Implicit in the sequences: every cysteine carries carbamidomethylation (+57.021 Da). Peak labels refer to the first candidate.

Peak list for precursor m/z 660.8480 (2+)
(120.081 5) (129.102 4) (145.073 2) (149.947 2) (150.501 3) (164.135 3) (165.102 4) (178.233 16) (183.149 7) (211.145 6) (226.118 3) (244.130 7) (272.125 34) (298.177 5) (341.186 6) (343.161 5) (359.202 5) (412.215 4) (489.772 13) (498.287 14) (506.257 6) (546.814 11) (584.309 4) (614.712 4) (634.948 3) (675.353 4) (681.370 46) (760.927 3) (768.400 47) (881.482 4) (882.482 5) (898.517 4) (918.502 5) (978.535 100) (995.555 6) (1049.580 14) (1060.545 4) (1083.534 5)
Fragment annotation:
mz,ion
359.202,y3 +PSR
584.309,y5 +PQ
681.370,y6 +P
341.186,y6^2
768.400,y7 +S
881.482,y8 +I
978.535,y9 +P
489.772,y9^2
1049.580,y10 +A
272.125,b3 +DGV
343.161,b4 +A
244.130,a3
183.149,int PI-28
211.145,int PI
226.118,int PQ
298.177,int PIS
Possible identities:
1. DGVAPISPPQPSR (99%)
Mods: none | Elemental formula: C57H93N17O19 | Mass error: -1.5 ppm | Share of listed intensity explained: 72% | Bond coverage: 7 of 12 | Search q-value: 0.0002 | Taxon: Trichoplusia ni | Neutral mass: 1319.681 Da

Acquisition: Species listed for the study: Spodoptera frugiperda and Trichoplusia ni. Conditions of this sample: strain: High Five; material: cells; extract: tryptic peptides, high pH reversed-phase prefractionated; method: MaxQuant Andromeda peak list, HCD FTMS. Proteins were cut into peptides with trypsin. Fragment peaks have been charge-reduced to 1+ wherever their charge could be determined.